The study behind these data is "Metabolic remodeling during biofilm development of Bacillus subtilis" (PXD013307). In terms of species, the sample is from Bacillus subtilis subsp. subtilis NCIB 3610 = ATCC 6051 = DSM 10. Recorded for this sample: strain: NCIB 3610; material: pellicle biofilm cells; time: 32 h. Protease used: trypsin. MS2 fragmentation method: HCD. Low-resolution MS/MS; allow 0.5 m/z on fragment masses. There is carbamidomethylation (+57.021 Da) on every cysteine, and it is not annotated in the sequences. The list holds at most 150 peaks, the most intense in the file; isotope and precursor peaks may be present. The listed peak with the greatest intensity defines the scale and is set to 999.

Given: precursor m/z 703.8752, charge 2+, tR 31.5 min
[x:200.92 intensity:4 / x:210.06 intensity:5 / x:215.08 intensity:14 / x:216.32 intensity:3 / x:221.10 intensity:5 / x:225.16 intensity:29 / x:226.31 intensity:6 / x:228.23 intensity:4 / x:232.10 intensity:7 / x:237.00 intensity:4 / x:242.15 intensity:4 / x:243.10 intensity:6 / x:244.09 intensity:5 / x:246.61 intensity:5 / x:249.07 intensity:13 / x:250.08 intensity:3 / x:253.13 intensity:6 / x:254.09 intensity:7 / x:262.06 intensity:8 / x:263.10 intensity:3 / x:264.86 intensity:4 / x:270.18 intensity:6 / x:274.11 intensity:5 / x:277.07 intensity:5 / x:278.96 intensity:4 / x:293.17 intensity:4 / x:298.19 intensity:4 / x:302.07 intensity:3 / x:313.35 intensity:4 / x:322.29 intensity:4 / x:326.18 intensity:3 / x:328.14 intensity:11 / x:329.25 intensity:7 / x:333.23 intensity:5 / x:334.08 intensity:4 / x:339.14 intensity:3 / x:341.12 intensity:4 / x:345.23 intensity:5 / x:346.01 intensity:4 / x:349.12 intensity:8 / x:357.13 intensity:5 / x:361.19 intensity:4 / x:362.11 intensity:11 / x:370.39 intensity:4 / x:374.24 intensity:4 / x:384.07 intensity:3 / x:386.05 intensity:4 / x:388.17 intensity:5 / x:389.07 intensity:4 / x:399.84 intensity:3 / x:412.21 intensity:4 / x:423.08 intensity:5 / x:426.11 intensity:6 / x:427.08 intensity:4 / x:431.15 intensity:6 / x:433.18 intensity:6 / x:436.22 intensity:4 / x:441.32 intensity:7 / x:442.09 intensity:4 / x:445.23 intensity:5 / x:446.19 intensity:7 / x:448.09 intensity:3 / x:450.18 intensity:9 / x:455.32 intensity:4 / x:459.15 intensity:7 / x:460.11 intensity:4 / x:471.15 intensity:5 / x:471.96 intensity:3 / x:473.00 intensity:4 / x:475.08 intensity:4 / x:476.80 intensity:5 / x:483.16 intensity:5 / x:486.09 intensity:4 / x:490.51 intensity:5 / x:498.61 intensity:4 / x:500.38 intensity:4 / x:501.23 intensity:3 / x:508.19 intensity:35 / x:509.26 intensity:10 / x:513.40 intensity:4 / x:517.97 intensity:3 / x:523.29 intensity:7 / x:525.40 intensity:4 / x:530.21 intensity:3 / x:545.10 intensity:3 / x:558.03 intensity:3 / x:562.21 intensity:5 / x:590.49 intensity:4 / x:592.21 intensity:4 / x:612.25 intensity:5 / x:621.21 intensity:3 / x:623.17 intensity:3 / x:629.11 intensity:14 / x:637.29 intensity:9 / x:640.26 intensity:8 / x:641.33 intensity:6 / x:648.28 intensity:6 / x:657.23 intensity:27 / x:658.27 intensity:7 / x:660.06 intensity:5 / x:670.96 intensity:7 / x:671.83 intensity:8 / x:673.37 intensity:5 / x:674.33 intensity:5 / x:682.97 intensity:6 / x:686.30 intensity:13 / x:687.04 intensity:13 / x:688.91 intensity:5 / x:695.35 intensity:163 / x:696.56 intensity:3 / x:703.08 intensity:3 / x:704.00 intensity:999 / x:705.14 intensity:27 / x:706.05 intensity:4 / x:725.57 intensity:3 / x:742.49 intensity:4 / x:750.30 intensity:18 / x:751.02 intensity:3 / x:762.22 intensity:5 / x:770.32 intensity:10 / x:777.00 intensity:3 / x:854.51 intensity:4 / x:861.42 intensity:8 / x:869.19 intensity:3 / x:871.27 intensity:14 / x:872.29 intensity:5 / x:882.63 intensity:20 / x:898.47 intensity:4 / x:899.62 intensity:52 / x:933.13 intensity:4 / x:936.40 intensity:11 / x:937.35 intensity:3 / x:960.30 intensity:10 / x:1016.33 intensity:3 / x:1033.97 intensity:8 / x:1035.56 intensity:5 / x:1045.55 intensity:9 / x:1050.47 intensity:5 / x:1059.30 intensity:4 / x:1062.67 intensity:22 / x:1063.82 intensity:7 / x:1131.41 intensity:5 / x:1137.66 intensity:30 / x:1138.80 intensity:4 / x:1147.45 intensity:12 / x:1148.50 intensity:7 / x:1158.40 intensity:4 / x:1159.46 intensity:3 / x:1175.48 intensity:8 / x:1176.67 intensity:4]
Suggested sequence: RLSNGELEYLGR
How sure: confident
Alternative assignments: nothing close
PTMs: none; Explained intensity: 12%; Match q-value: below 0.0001; Taxon: Bacillus subtilis; Residues whose order the peaks leave open: R1-L2, G5-E6, G11-R12
Peak labels: y4 at 508.19, y10 at 1137.66, b6 at 657.23, y6 at 750.30, y2-NH3 at 215.08, y8 at 936.40, y3-NH3 at 328.14, b7 at 770.32, y4 iso1 at 509.26, y5 at 637.29, b10 at 1175.48, b6-NH3 at 640.26, y7-H2O at 861.42, b6 iso1 at 658.27, y2 at 232.10, b2-NH3 at 253.13, b2 at 270.18, y9 at 1050.47, b4 at 471.15, y3 at 345.23, b3 at 357.13, a2 at 242.15, b10 iso1 at 1176.67, y10 iso1 at 1138.80, y8 iso1 at 937.35, b3-H2O at 339.14